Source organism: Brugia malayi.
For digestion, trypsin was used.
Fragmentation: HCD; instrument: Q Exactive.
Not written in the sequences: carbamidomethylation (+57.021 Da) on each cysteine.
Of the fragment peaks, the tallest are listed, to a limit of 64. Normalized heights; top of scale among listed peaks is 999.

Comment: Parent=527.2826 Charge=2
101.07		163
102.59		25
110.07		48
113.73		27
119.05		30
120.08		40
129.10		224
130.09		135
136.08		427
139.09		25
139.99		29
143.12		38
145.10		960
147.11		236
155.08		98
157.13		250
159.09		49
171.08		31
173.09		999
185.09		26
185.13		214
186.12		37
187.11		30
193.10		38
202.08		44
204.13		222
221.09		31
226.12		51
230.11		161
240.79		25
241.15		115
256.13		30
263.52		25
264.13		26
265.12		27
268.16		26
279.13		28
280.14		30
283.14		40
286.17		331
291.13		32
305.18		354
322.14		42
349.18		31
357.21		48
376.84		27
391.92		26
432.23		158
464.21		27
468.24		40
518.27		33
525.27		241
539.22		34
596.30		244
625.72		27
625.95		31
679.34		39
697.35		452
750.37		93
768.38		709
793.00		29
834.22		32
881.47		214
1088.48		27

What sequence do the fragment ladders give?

The 2+ precursor ion, m/z 527.2826, has neutral mass 1052.551 Da.

The y-ion series, read from the C-terminus, with a start of 19.018 (water plus a proton):
y1 147.11: +128.09 = K
y2 204.13: +57.02 = G
y3 305.18: +101.05 = T
y4 468.24: +163.06 = Y
y5 525.27: +57.03 = G
y6 596.30: +71.03 = A
y7 697.35: +101.05 = T
y8 768.38: +71.03 = A
y9 881.47: +113.09 = L/I
How far from the last y ion to MH+? 172.09 = a gap that could be A + T

b fragments, read from the N-terminus, starting with one proton (1.007):
b2 173.09: +172.08 = a gap that could be A + T
b3 286.17: +113.08 = L/I
b4 357.21: +71.04 = A

The steps fix <gap 172.08>LATAGYTGK, where a mass stands for residues that they leave open. Any L could be I.

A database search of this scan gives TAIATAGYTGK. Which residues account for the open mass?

172.08 = TA (calculated 172.085)
Its calculated mass is 1052.550 Da, and the precursor gives 1052.551.

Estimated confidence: 0.99
Fragment ions:
m/z 129.10: y1-H2O
m/z 130.09: y1-NH3
m/z 136.08: immonium Y
m/z 145.10: a2
m/z 147.11: y1
m/z 155.08: b2-H2O
m/z 157.13: int(AI-CO)
m/z 173.09: b2
m/z 185.13: int(AI)
m/z 186.12: y2-H2O
m/z 187.11: y2-NH3
m/z 193.10: int(GY-CO)
m/z 204.13: y2
m/z 221.09: int(GY)
m/z 230.11: int(TAG)
m/z 265.12: int(YT)
m/z 268.16: b3-H2O
m/z 286.17: b3
m/z 305.18: y3
m/z 322.14: int(GYT)
m/z 349.18: y7^2
m/z 357.21: b4
m/z 432.23: y9-H2O^2
m/z 468.24: y4
m/z 518.27: p-H2O^2
m/z 525.27: y5
m/z 596.30: y6
m/z 679.34: y7-H2O
m/z 697.35: y7
m/z 750.37: y8-H2O
m/z 768.38: y8
m/z 881.47: y9